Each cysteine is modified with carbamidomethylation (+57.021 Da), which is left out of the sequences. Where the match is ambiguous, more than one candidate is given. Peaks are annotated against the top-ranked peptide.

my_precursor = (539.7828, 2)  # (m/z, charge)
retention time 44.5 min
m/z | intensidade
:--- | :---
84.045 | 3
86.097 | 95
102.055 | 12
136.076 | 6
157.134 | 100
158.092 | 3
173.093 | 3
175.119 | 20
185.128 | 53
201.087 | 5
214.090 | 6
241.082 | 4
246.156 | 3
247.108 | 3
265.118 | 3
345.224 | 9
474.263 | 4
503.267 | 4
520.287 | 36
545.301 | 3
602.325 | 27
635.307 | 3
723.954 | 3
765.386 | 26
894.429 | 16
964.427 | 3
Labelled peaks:
* 84.045 = immonium E-H2O
* 86.097 = immonium L/I
* 102.055 = immonium E
* 136.076 = immonium Y
* 157.134 = a2+
* 158.092 = y1-NH3+
* 173.093 = int(AE-CO)
* 175.119 = y1+
* 185.128 = b2+
* 201.087 = int(AE)
* 246.156 = y2+
* 345.224 = y3+
* 474.263 = y4+
* 545.301 = y5+
* 602.325 = y6+
* 765.386 = y7+
* 894.429 = y8+
Putative peptide: ALEYGAEVAR (firm, 99%)
Modifications: none; Calculated mass: 1077.5455 Da; Explained intensity: 86%; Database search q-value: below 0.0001; Stretches of unproven order: A1-L2

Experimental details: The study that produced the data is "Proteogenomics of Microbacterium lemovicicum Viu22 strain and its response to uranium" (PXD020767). Species: Microbacterium sp. LEw-1055. The sample: strain: Viu22. For digestion, trypsin was used. Instrument of acquisition: Q Exactive HF.